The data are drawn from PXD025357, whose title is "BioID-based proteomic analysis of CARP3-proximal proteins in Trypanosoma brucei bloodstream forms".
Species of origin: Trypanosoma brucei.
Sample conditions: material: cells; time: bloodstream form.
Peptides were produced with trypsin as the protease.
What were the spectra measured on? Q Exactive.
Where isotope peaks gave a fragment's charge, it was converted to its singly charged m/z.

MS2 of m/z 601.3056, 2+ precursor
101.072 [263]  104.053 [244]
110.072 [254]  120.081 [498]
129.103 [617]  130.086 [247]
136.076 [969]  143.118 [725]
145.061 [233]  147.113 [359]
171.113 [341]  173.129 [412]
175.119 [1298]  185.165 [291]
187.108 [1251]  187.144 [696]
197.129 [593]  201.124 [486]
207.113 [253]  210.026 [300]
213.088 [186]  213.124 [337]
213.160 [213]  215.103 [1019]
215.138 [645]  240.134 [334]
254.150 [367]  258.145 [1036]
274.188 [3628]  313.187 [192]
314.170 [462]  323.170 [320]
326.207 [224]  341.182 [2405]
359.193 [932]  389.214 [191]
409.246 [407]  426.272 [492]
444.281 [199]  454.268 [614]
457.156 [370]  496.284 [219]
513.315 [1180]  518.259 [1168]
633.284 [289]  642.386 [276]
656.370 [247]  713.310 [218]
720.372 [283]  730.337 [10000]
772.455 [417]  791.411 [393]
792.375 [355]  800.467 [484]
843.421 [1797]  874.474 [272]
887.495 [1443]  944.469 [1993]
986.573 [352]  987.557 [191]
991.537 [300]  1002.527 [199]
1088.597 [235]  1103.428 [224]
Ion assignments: 175.119 y1 +R | 274.188 y2 +V | 389.214 y3 +D | 518.259 y4 +E | 633.284 y5 +D | 730.337 y6 +P | 843.421 y7 +L | 944.469 y8 +T | 145.061 b2 +SG | 258.145 b3 +L | 359.193 b4 +T | 713.310 y6-NH3 | 240.134 b3-H2O | 341.182 b4-H2O | 454.268 b5-H2O | 143.118 GL-CO internal | 171.113 GL internal | 187.108 DV-CO internal | 187.144 LT-CO internal | 197.129 LT-H2O internal | 213.088 PD internal | 215.103 DV internal | 215.138 LT internal | 457.156 PDED internal
Rank 1: SGLTLPDEDVR [99%]
Elemental formula: C50H84N14O20 | Theoretical neutral mass: 1200.5986 Da | Mass error: -1.6 ppm | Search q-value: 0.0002 | Species: Trypanosoma brucei | Observed mass: 1200.597 Da